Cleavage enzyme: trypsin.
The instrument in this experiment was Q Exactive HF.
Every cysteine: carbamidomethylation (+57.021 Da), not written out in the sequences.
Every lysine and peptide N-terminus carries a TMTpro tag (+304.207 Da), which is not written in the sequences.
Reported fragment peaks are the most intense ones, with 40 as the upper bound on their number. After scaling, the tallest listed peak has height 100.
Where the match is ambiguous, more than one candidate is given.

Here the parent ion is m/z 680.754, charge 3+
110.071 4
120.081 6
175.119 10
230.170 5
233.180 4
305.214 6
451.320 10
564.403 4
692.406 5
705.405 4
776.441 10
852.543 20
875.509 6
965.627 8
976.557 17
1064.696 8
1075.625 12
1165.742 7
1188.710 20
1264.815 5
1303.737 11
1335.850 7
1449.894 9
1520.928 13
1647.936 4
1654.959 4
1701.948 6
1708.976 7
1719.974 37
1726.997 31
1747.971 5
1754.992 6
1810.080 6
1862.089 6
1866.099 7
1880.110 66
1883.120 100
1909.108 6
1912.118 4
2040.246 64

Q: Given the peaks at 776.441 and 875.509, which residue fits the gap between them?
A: The two peaks differ by 99.068; this matches valine (V), residue mass 99.068.

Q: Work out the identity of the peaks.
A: y1 +R (175.119) | y6 (705.405) | y7 +A (776.441) | y8 +V (875.509) | y9 +T (976.557) | y10 +V (1075.625) | y11 +I (1188.710) | y12 +D (1303.737) | b2 +KD (852.543) | b3 +I (965.627) | b4 +V (1064.696) | b5 +T (1165.742) | b6 +V (1264.815) | b7 +A (1335.850) | b8 +N (1449.894) | b9 +A (1520.928) | p (2040.246) | immonium F (120.081) | cleaved tag (305.214)

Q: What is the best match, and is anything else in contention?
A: KDIVTVANAVFVR
Match confidence: 0.99

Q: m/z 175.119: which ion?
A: m/z 175.119, ion y1, the last residue (R), charge 1+.

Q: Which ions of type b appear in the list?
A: b2, b3, b4, b5, b6, b7, b8 and b9.

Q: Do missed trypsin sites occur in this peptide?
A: The missed-cleavage count is 1, with no cut after K1.